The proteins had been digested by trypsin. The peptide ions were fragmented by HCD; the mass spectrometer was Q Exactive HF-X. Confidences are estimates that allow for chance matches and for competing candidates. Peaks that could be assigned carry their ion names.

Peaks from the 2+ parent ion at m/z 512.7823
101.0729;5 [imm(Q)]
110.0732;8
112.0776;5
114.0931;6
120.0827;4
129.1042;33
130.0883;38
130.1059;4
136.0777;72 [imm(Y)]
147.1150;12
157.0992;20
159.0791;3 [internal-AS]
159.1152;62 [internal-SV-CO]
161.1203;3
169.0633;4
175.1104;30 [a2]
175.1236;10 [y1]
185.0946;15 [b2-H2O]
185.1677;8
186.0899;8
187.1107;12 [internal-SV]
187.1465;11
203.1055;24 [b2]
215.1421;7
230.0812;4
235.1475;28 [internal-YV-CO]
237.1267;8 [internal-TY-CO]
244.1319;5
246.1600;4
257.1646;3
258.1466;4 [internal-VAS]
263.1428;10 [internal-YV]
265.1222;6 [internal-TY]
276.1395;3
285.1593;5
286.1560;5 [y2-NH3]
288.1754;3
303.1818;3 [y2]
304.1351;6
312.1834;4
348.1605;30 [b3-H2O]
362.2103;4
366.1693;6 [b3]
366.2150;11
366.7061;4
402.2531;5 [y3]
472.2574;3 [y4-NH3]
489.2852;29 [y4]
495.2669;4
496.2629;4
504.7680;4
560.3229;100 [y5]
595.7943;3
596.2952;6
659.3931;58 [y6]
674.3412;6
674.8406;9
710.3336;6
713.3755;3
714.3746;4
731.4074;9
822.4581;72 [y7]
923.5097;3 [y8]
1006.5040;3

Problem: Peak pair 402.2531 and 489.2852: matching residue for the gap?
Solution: The gap comes to 87.0321. The residue that fits is serine (S), residue mass 87.0320.

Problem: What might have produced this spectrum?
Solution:
* TTYVASVQR - near certain